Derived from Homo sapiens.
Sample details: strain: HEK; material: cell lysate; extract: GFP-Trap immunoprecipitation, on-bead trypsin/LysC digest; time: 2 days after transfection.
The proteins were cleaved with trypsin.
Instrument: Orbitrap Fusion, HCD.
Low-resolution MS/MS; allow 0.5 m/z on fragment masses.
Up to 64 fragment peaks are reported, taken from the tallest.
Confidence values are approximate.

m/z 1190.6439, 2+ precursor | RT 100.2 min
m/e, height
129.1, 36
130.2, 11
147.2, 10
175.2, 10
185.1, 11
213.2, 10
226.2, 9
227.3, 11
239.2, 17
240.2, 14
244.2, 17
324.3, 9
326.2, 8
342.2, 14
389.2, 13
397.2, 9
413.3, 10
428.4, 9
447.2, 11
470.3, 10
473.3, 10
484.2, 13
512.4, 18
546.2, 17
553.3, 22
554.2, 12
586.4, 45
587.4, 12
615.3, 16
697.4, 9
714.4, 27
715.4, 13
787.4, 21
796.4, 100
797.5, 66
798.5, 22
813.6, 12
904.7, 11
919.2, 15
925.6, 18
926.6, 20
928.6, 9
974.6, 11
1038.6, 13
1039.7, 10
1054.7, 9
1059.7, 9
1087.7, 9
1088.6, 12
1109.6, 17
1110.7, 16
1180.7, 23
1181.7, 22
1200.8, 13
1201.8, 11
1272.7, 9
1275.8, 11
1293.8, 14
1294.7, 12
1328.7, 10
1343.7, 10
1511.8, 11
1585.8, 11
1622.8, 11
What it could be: {"GLKNVFDEAILAALEPPETQPK": 0.99}
PTMs: none; Calculated monoisotopic mass: 2379.2686 Da; Precursor mass error: +2.0 ppm; Bond coverage: 12 of 21; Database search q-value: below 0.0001; Taxon: Homo sapiens; Observed mass: 2379.273 Da; Stretches of unproven order: G1-N4, F6-A9, P16-E18, T19-Q20
Annotated peaks:
| m/z | ion |
|---|---|
| 129.1 | y1-H2O |
| 147.2 | y1 |
| 226.2 | y2-H2O |
| 227.3 | y2-NH3 |
| 244.2 | y2 |
| 413.3 | b4 |
| 473.3 | y4 |
| 512.4 | b5 |
| 796.4 | y7 |
| 797.5 | y7 isotope |
| 925.6 | y8 |
| 974.6 | b9 |
| 1038.6 | y9 |
| 1039.7 | y9 isotope |
| 1059.7 | a10 |
| 1087.7 | b10 |
| 1109.6 | y10 |
| 1180.7 | y11 |
| 1200.8 | b11 |
| 1201.8 | b11 isotope |
| 1293.8 | y12 |
| 1294.7 | y12 isotope |